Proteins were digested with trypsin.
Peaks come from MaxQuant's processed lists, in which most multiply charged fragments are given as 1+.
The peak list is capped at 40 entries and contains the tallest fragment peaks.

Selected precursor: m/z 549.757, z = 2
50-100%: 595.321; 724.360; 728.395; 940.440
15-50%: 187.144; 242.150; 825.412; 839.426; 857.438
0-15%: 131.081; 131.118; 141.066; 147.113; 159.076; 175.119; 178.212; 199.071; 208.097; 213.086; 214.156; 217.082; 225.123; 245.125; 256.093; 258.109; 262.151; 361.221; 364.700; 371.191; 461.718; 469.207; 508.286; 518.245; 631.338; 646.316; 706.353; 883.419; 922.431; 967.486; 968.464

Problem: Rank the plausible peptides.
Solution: GTDTESFVSR
Confidence: secure

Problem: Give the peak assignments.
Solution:
m/z 131.081: a2
m/z 141.066: b2-H2O
m/z 159.076: b2
m/z 175.119: y1
m/z 199.071: TD-H2O internal
m/z 217.082: TD internal
m/z 245.125: y2-NH3
m/z 256.093: b3-H2O
m/z 262.151: y2
m/z 361.221: y3
m/z 461.718: y8-H2O^2
m/z 508.286: y4
m/z 595.321: y5
m/z 706.353: y6-H2O
m/z 724.360: y6
m/z 825.412: y7
m/z 922.431: y8-H2O
m/z 940.440: y8